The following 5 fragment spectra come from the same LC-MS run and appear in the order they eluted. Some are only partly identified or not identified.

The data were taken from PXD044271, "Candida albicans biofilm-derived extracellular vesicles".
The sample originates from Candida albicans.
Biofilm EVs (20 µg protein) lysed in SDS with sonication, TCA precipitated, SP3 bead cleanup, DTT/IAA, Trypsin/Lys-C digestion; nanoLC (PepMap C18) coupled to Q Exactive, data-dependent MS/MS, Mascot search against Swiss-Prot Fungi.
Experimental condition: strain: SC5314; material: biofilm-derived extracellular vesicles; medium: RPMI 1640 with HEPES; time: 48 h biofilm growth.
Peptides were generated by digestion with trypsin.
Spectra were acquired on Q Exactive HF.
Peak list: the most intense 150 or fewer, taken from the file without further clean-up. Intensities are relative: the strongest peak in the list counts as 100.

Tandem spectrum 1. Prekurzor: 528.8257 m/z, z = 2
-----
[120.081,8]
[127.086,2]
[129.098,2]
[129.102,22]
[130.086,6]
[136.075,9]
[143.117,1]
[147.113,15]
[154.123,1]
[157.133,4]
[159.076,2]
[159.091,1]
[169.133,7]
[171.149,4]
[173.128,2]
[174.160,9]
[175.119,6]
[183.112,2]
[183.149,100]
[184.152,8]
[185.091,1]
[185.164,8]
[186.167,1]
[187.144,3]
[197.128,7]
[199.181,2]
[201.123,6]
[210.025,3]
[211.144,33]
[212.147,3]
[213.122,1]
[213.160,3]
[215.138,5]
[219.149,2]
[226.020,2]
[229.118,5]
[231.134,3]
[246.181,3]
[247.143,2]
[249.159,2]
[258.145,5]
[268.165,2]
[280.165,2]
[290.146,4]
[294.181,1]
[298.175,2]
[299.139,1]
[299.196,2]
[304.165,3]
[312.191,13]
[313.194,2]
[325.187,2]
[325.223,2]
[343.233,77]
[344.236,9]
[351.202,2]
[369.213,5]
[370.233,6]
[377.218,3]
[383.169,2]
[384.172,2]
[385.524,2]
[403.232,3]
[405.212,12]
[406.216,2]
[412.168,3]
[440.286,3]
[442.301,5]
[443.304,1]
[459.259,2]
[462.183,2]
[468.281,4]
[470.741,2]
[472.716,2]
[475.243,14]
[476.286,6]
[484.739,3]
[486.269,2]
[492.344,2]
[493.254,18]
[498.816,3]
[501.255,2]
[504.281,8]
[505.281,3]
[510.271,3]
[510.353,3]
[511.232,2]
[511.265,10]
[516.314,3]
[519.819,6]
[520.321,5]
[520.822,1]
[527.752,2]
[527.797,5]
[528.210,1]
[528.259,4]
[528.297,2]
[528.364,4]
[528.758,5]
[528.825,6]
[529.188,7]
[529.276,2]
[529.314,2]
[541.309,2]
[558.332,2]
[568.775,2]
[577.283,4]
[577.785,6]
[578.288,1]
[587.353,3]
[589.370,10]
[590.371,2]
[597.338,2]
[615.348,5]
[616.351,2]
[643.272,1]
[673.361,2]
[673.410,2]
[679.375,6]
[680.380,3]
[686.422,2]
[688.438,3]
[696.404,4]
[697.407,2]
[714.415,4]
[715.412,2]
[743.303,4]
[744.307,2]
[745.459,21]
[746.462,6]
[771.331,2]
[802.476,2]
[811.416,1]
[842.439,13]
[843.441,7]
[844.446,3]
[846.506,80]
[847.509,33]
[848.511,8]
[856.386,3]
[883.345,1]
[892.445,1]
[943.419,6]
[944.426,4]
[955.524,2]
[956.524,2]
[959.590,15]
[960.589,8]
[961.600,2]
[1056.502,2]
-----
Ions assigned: 120.081 (imm. F) | 129.102 (y1-18) | 130.086 (y1-17) | 147.113 (y1) | 159.076 (TG internal) | 169.133 (VP-28 internal) | 183.149 (a2) | 184.152 (a2 13C) | 187.144 (IT-28 internal) | 197.128 (VP internal) | 211.144 (b2) | 212.147 (b2 13C) | 215.138 (IT internal) | 219.149 (VF-28 internal) | 246.181 (y2) | 247.143 (VF internal) | 258.145 (TGV internal) | 294.181 (b3-18) | 304.165 (GVF internal) | 312.191 (b3) | 313.194 (b3 13C) | 325.223 (y3-18) | 343.233 (y3) | 344.236 (y3 13C) | 351.202 (b4-18) | 369.213 (b4) | 403.232 (GVFV internal) | 405.212 (TGVF internal) | 406.216 (TGVF internal 13C) | 440.286 (a5) | 442.301 (y4) | 443.304 (y4 13C) | 468.281 (b5) | 519.819 (parent-18^2) | 520.321 (parent-18^2 13C) | 520.822 (parent-18^2 13C2) | 528.825 (parent^2) | 587.353 (a6) | 589.370 (y5) | 590.371 (y5 13C) | 597.338 (b6-18) | 615.348 (b6) | 616.351 (b6 13C) | 686.422 (a7) | 688.438 (y6) | 696.404 (b7-18) | 697.407 (b7-18 13C) | 714.415 (b7) | 745.459 (y7) | 746.462 (y7 13C) | 846.506 (y8) | 847.509 (y8 13C) | 848.511 (y8 13C2) | 959.590 (y9) | 960.589 (y9 13C) | 961.600 (y9 13C2)
Best candidate: PITGVFVPVK (high, 99%)
Precursor error: -1.0 ppm

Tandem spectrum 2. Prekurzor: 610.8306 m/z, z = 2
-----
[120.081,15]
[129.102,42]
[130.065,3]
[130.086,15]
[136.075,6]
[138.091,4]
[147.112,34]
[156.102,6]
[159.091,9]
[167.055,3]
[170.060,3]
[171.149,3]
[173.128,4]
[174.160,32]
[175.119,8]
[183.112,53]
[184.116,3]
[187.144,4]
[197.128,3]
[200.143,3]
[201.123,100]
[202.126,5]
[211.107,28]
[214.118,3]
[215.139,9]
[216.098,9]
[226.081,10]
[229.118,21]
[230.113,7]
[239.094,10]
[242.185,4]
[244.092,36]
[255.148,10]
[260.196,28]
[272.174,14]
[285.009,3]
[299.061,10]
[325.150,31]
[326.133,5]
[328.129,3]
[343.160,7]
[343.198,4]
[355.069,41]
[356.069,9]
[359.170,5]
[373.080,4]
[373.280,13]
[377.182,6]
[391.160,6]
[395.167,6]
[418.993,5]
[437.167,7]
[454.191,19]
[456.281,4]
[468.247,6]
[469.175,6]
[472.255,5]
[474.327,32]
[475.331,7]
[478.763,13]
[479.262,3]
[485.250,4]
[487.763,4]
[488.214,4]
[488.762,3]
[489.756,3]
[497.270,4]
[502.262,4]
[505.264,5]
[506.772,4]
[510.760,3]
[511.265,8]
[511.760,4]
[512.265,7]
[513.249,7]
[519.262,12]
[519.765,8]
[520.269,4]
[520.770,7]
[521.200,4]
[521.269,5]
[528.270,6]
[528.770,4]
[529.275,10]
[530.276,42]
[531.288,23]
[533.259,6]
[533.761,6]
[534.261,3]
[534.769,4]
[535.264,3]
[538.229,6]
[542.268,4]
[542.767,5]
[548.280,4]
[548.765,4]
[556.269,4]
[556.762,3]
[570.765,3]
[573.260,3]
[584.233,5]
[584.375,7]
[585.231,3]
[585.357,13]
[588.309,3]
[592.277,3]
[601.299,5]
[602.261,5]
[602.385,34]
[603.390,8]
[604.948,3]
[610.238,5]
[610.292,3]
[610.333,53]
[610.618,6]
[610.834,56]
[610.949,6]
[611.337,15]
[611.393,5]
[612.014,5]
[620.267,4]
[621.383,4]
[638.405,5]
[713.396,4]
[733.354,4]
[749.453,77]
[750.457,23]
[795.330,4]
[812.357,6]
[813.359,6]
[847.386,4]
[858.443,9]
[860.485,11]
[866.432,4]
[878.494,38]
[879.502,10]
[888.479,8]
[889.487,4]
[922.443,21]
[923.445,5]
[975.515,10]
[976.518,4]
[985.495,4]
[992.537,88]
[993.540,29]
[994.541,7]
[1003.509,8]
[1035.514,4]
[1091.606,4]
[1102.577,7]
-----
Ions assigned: 120.081 (imm. F) | 129.102 (y1-18) | 130.086 (y1-17) | 147.112 (y1) | 187.144 (TL-28 internal) | 197.128 (TL-18 internal) | 201.123 (a2) | 202.126 (a2 13C) | 211.107 (b2-18) | 214.118 (VN internal) | 215.139 (TL internal) | 216.098 (NE-28 internal) | 226.081 (NE-18 internal) | 229.118 (b2) | 230.113 (QT internal) | 242.185 (y2-18) | 244.092 (NE internal) | 260.196 (y2) | 325.150 (b3-18) | 326.133 (b3-17) | 343.160 (b3) | 343.198 (QTL internal) | 359.170 (FQT-18 internal) | 373.280 (y3) | 377.182 (FQT internal) | 391.160 (NEF internal) | 454.191 (b4-18) | 456.281 (QTLL internal) | 474.327 (y4) | 475.331 (y4 13C) | 487.763 (y8-18^2) | 584.375 (y5-18) | 585.357 (y5-17) | 602.385 (y5) | 603.390 (y5 13C) | 749.453 (y6) | 750.457 (y6 13C) | 860.485 (y7-18) | 878.494 (y7) | 879.502 (y7 13C) | 975.515 (y8-17) | 976.518 (y8-17 13C) | 992.537 (y8) | 993.540 (y8 13C) | 994.541 (y8 13C2) | 1091.606 (y9)
Best candidate: EVNEFQTLLK (high, 99%)
Precursor error: +1.5 ppm

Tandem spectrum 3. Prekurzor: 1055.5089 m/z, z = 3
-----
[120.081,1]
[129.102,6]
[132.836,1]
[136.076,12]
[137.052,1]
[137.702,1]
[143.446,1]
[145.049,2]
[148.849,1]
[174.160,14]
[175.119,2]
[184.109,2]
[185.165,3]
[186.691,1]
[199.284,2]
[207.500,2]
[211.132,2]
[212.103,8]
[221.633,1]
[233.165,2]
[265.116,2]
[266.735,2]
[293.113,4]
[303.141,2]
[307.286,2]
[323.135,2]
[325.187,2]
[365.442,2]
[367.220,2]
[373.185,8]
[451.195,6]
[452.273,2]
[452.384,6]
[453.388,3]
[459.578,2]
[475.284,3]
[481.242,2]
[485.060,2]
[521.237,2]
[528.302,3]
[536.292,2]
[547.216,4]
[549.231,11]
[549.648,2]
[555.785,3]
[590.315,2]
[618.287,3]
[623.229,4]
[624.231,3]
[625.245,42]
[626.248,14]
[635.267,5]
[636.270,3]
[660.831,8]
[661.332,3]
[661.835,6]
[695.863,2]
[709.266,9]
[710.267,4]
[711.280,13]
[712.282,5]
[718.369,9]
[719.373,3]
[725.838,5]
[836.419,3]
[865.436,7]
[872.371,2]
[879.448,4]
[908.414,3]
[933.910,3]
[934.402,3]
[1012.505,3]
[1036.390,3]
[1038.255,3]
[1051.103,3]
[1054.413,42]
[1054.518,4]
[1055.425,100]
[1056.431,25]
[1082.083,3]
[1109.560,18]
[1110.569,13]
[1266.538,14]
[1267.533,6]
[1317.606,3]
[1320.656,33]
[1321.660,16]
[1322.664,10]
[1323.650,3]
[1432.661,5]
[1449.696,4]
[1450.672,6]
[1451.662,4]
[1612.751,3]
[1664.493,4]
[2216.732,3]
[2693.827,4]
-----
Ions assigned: 120.081 (imm. F) | 129.102 (y1-18) | 136.076 (imm. Y) | 185.165 (a2) | 475.284 (y5) | 528.302 (b5) | 590.315 (y6) | 660.831 (y13^2) | 661.332 (y13^2 13C) | 661.835 (y13^2 13C2) | 718.369 (y8) | 719.373 (y8 13C) | 865.436 (y9) | 1012.505 (y10) | 1109.560 (y11) | 1110.569 (y11 13C) | 1266.538 (b11) | 1267.533 (b11 13C) | 1317.606 (y24^2) | 1320.656 (y13) | 1321.660 (y13 13C) | 1322.664 (y13 13C2) | 1432.661 (b13-18) | 1449.696 (y14) | 1450.672 (b13) | 1612.751 (y15)
Best candidate: VLTDVSDEEYDIAVYEPNPFFGADSAGIK via the M+3 peak (fairly high, 90%)

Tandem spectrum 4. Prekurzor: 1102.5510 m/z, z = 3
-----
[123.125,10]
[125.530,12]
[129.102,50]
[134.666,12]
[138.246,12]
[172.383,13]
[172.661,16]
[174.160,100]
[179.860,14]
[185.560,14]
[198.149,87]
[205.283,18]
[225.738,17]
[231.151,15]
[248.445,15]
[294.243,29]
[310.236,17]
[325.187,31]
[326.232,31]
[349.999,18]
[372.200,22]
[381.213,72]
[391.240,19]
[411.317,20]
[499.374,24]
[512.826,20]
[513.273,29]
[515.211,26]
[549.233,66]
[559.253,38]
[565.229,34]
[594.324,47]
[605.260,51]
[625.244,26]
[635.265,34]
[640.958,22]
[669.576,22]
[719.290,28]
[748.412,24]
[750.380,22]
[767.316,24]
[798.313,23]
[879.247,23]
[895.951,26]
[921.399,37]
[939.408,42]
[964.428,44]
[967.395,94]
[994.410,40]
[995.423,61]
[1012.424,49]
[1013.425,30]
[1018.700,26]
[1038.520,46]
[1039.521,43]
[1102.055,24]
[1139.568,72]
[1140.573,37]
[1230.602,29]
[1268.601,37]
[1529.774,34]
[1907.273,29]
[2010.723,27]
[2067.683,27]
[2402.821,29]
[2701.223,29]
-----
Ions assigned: 129.102 (y1-18) | 381.213 (y3) | 594.324 (y5) | 964.428 (b9) | 1038.520 (y10) | 1039.521 (y10 13C) | 1139.568 (y11) | 1140.573 (y11 13C) | 1268.601 (y12)
Best candidate: VSADSFDELLGLSTPVQYLETGSSNVNVSFK via the M+2 peak (low, 60%)

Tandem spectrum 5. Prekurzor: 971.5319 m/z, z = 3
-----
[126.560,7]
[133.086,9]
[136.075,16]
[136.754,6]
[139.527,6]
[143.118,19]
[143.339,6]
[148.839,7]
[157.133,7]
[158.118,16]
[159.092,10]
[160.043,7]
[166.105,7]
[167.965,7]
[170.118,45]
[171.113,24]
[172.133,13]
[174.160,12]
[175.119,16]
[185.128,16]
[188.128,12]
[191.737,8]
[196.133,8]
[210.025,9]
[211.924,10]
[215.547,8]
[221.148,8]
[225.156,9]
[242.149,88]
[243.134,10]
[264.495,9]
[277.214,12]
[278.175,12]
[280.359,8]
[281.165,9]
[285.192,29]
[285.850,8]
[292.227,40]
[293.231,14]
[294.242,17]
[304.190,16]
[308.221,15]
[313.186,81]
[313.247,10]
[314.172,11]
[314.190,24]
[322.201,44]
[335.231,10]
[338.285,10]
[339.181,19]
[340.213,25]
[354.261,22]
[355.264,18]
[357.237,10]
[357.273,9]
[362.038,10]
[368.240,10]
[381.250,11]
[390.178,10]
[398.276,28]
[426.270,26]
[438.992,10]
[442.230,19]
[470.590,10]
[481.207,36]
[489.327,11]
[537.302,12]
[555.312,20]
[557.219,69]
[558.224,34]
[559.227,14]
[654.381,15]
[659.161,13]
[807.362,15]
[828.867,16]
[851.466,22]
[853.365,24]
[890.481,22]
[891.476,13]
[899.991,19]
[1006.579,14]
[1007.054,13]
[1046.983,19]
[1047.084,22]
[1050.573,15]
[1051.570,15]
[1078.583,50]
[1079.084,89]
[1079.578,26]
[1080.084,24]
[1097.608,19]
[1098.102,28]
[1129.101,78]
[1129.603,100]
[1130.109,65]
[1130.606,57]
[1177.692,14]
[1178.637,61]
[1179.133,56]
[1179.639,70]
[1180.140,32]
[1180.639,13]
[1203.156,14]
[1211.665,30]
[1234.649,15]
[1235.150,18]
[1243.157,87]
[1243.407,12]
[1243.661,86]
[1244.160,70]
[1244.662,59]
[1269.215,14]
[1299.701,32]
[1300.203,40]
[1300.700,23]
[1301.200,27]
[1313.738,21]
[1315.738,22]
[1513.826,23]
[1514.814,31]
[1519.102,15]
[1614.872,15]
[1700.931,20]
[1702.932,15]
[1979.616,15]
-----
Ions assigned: 143.118 (a2) | 171.113 (b2) | 175.119 (y1) | 242.149 (b3) | 285.192 (a4) | 313.186 (b4) | 314.172 (AIE internal) | 314.190 (b4 13C) | 398.276 (a5) | 426.270 (b5) | 537.302 (b6-18) | 555.312 (b6) | 654.381 (b7) | 890.481 (y25^3) | 899.991 (y16^2) | 1006.579 (y8) | 1078.583 (y20^2) | 1079.084 (y20^2 13C) | 1079.578 (y20^2 13C2) | 1080.084 (y20^2 13C3) | 1129.101 (y21^2) | 1129.603 (y21^2 13C) | 1130.109 (y21^2 13C2) | 1130.606 (y21^2 13C3) | 1178.637 (y22^2) | 1179.133 (y22^2 13C) | 1179.639 (y22^2 13C2) | 1180.140 (y22^2 13C3) | 1211.665 (b13) | 1234.649 (y23-17^2) | 1235.150 (y23-17^2 13C) | 1243.157 (y23^2) | 1243.661 (y23^2 13C) | 1244.160 (y23^2 13C2) | 1244.662 (y23^2 13C3) | 1299.701 (y24^2) | 1300.203 (y24^2 13C) | 1300.700 (y24^2 13C2) | 1301.200 (y24^2 13C3) | 1313.738 (y11) | 1513.826 (y13)
Best candidate: GIAAIEVTGSNVVSVAEHAVM[Oxidation]TMLILIR via the M+2 peak (low, 55%) or GIAAIEVTGSNVVSVAEHAVMTM[Oxidation]LILIR via the M+2 peak (very low, 35%)